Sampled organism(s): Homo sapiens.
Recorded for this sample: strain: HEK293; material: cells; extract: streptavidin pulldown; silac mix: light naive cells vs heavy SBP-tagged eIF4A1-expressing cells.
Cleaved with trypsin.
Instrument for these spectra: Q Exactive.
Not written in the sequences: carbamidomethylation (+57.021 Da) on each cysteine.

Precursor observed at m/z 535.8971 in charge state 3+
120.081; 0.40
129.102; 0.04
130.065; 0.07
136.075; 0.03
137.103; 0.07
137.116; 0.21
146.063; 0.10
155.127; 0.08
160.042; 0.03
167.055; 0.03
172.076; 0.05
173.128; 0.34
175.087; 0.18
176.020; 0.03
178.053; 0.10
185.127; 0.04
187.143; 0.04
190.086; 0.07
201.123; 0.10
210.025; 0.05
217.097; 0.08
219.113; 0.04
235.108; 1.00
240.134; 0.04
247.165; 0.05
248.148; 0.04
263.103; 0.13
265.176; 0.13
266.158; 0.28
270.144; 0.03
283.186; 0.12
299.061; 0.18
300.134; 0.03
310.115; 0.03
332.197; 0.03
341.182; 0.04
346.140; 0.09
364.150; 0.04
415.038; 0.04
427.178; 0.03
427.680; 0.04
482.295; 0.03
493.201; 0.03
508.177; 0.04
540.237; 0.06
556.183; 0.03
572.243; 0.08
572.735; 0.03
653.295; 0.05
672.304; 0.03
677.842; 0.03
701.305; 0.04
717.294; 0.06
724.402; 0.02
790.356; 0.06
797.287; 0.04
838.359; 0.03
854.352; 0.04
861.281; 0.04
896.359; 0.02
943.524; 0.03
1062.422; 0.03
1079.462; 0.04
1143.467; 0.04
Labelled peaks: {"y1+ +K(+8.01)": 155.127, "y2+ +Q": 283.186, "y6+": 717.294, "y7+ +H": 854.352, "y7++": 427.680, "y8++ +M": 493.201, "y10+ +SA": 1143.467, "y10++": 572.243, "b2+ +DF": 263.103, "b3+ +T": 364.150, "y1-H2O+": 137.116, "y2-H2O+": 265.176, "y2-NH3+": 266.158, "y6-CH4SO+": 653.295, "y7-CH4SO+": 790.356, "y10-CH4SO+": 1079.462, "y10-CH4SO++": 540.237, "b3-H2O+": 346.140, "a2+": 235.108, "internal TV-CO": 173.128, "internal TV": 201.123, "internal HGD": 310.115, "internal SAMH": 427.178, "immonium F": 120.081}
Assignment: DFTVSAMHGDM(+15.99)DQK(+8.01)
Match confidence: probable
Not ruled out: none
Modifications: oxidation on M11 and a heavy SILAC label on K14 | Precursor error: +0.3 ppm | Bond coverage: 8 of 13 | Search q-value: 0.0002 | Protein match: Eukaryotic initiation factor 4A-I (EIF4A1, P60842) | Protein positions: 296-309 | Taxon: Homo sapiens | Neutral mass: 1604.669 Da | Residues the ladder does not order: D1-F2, S5-A6, G9-D12